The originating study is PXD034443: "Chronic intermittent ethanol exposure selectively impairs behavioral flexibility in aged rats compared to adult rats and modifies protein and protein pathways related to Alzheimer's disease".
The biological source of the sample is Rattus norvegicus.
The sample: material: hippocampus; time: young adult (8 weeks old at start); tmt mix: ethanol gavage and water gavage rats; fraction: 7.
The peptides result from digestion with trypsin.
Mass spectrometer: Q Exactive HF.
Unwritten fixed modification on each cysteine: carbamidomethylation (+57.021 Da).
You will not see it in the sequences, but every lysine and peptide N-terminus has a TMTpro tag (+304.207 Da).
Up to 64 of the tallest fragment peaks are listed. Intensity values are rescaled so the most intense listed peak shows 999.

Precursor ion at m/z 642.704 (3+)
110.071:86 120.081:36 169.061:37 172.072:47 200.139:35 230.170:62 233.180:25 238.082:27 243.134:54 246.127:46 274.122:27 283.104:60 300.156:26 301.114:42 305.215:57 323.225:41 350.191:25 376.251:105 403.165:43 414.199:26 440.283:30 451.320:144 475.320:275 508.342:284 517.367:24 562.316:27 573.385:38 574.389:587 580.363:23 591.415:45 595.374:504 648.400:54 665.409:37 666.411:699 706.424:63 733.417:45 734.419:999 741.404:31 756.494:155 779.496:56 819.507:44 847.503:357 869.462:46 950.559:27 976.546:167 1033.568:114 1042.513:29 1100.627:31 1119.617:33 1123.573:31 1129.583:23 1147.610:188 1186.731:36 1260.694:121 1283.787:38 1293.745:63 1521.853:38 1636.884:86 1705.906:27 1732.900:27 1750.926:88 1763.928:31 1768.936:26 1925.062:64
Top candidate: AVVCIEGNIASGK
Posterior probability: 99%
Competing matches: -
Mods: only the fixed ones
Elemental formula: C71[13C]14H146N18[15N]4O25S
Monoisotopic mass: 1925.0901 Da
Matched intensity: 78%
Cleavages seen: 12 of 12
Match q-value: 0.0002
Protein: Thymidine kinase 2, mitochondrial (Tk2, A6JXX0)
Precursor neutral mass: 1925.090 Da
Order not fixed by the main ion series: none
Labelled peaks:
110.071 86 ?
120.081 36 ?
169.061 37 ?
172.072 47 internal GN
200.139 35 ?
230.170 62 ?
233.180 25 ?
238.082 27 ?
243.134 54 internal IE
246.127 46 internal CI-CO
274.122 27 internal CI
283.104 60 internal EGN-H2O
300.156 26 internal IEG
301.114 42 internal EGN
305.215 57 cleaved tag
323.225 41 ?
350.191 25 ?
376.251 105 b1
403.165 43 internal CIE
414.199 26 internal IEGN
440.283 30 ?
451.320 144 y1
475.320 275 b2
508.342 284 y2
517.367 24 ?
562.316 27 ?
573.385 38 ?
574.389 587 b3
580.363 23 ?
591.415 45 ?
595.374 504 y3
648.400 54 y4-H2O
665.409 37 ?
666.411 699 y4
706.424 63 a4
733.417 45 ?
734.419 999 b4
741.404 31 ?
756.494 155 ?
779.496 56 y5
819.507 44 a5
847.503 357 b5
869.462 46 ?
950.559 27 y7
976.546 167 b6
1033.568 114 b7
1042.513 29 ?
1100.627 31 ?
1119.617 33 a8
1123.573 31 ?
1129.583 23 ?
1147.610 188 b8
1186.731 36 ?
1260.694 121 b9
1283.787 38 ?
1293.745 63 ?
1521.853 38 ?
1636.884 86 ?
1705.906 27 ?
1732.900 27 ?
1750.926 88 ?
1763.928 31 ?
1768.936 26 ?
1925.062 64 ?